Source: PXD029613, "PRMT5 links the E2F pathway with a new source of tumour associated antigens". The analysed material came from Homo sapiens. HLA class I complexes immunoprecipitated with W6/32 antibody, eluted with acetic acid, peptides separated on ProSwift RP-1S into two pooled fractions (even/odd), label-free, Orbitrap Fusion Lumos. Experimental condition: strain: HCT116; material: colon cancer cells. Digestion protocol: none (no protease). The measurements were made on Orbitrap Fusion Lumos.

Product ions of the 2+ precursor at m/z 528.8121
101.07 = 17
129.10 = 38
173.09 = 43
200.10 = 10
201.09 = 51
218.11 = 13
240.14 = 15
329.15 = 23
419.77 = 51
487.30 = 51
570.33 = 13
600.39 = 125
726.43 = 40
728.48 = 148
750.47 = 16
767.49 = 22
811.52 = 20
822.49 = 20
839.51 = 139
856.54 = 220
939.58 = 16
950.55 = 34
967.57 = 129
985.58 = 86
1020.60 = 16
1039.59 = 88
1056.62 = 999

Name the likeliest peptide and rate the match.
AEQKLRIQA
Estimated confidence: confident

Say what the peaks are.
parent 1056.62, y7 856.54, y6 728.48, b7 839.51, b8 967.57, y5 600.39, y8 985.58, b2 201.09, y4 487.30, a2 173.09, b6 726.43, b8-NH3 950.55, b3 329.15, b7-NH3 822.49, a7 811.52, imm Q 101.07, a8 939.58, y2 218.11, b5 570.33, y2-H2O 200.10

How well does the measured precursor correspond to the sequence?
We calculate m/z 528.8116, so the error is +0.9 ppm.